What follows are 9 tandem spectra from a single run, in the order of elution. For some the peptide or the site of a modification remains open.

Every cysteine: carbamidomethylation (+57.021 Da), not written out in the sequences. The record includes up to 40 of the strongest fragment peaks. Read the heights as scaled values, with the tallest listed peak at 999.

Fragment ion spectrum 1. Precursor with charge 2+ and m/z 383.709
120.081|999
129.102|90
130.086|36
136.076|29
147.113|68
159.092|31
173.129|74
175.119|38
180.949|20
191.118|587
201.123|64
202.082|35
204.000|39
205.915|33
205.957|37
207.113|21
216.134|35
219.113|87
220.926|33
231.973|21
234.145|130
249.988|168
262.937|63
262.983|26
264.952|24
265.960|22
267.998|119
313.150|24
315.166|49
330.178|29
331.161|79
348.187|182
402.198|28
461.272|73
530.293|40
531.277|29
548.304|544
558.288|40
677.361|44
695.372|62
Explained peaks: 147.113 y1 +K | 234.145 y2 +S | 348.187 y3 +N | 461.272 y4 +L | 548.304 y5 +S | 695.372 y6 +F | 219.113 b2 +AF | 129.102 y1-H2O | 130.086 y1-NH3 | 216.134 y2-H2O | 330.178 y3-H2O | 331.161 y3-NH3 | 530.293 y5-H2O | 531.277 y5-NH3 | 677.361 y6-H2O | 191.118 a2 | 173.129 internal-SL-CO | 201.123 internal-SL | 202.082 internal-NS | 315.166 internal-SLN | 402.198 internal-SLNS | 120.081 F immonium
Hits:
1) AFSLNSK, probability 0.99

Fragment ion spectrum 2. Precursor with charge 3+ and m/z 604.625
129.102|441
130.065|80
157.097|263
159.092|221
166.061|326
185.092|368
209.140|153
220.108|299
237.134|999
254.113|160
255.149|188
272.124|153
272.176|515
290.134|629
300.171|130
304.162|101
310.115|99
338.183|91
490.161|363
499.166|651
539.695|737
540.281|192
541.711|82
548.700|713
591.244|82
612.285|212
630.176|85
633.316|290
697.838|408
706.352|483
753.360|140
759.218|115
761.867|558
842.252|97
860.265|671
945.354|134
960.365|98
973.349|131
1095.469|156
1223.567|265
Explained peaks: 290.134 y3 +PSS | 300.171 b2 +WL | 633.316 b11++ | 697.838 b12++ +E | 761.867 b13++ +Q | 272.124 y3-H2O | 753.360 b13-NH3++ | 272.176 a2 | 159.092 W immonium
Hits:
1) WLKGERPGPEDEQPSS, probability 0.90

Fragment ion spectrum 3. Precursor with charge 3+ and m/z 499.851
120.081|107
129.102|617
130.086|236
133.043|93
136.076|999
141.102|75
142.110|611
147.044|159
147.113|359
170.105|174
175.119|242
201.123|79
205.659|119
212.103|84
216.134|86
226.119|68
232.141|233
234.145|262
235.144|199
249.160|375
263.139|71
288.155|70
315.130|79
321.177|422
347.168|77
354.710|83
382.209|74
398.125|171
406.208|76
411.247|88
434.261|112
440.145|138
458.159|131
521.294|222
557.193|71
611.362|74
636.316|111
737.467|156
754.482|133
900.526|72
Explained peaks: -
Hits: none found

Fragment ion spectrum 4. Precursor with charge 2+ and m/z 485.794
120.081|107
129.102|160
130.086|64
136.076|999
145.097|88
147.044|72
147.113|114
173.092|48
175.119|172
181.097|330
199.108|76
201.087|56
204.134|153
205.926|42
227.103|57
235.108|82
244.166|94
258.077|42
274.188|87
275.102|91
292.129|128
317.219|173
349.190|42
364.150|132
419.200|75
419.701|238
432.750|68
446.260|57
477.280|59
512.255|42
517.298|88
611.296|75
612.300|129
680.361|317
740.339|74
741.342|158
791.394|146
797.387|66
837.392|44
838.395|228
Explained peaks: 175.119 y1 +R | 477.280 prec-NH3++
Hits:
1) RLDLQGIR, probability 0.55
2) KGARAATAPK, probability 0.10
Likely co-fragmented peptide: YQYAELGK [z=2] - 147.113 y1 | 204.134 y2 | 292.129 b2 | 317.219 y3 | 446.260 y4 | 517.298 y5 | 680.361 y6

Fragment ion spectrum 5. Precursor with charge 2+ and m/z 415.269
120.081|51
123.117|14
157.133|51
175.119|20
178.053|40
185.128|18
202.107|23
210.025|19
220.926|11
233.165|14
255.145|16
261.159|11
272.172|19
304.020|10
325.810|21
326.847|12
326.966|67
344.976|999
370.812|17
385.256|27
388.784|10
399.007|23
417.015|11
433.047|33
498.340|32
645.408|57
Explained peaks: 175.119 y1 +R | 272.172 y2 +P | 385.256 y3 +I | 645.408 y5 +LF | 185.128 b2 +AL | 255.145 y2-NH3 | 157.133 a2 | 120.081 F immonium
Hits:
1) ALLFIPR, probability 0.55
2) ALFLIPR, probability 0.05

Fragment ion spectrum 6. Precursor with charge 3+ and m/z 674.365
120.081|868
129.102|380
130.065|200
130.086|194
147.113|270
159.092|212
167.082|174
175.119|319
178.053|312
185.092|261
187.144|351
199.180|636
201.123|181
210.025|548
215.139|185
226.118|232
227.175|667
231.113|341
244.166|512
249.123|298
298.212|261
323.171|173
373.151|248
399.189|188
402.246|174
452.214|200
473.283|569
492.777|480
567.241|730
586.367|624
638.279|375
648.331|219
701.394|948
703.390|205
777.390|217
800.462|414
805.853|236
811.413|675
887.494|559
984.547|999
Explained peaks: -
Hits: unidentified

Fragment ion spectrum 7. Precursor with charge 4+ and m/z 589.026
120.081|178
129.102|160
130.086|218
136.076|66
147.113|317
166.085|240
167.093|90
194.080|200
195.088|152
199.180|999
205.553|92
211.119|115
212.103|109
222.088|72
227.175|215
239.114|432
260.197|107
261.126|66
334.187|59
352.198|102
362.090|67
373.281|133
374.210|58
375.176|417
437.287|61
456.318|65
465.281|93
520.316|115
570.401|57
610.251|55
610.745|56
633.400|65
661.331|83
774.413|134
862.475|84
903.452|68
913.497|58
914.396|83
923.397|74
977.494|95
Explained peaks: -
Hits: unassigned

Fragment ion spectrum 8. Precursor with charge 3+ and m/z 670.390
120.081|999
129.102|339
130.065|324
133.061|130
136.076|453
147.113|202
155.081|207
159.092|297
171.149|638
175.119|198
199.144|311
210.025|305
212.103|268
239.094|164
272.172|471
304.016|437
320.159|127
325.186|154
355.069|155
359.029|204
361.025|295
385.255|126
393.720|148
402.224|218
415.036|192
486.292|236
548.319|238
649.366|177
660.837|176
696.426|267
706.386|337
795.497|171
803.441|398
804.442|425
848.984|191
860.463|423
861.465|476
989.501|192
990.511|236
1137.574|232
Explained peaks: 147.113 y1 +K | 848.984 y15++ | 129.102 y1-H2O | 159.092 W immonium
Hits:
1) QALPNIWTVLKDEGVVVK, probability 0.60
Likely co-fragmented peptide: VVAGDEWLFEGPGTYIPR [z=3] - 175.119 y1 | 199.144 b2 | 272.172 y2 | 385.255 y3 | 548.319 y4 | 649.366 y5 | 706.386 y6 | 803.441 y7 | 860.463 y8 | 989.501 y9

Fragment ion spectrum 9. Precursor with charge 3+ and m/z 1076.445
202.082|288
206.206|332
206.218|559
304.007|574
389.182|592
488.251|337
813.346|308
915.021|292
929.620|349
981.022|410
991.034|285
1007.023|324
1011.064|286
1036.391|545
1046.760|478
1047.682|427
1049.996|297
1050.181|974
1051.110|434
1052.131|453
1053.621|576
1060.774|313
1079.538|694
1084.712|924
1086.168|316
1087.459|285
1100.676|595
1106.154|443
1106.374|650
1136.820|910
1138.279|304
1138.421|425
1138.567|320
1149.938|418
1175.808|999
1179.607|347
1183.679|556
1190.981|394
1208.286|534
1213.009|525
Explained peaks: -
Hits: unassigned

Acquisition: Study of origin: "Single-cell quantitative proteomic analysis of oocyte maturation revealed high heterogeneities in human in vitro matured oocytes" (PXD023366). Species of origin: Homo sapiens. Proteolysis was carried out with trypsin. Setup: Q Exactive HF, HCD.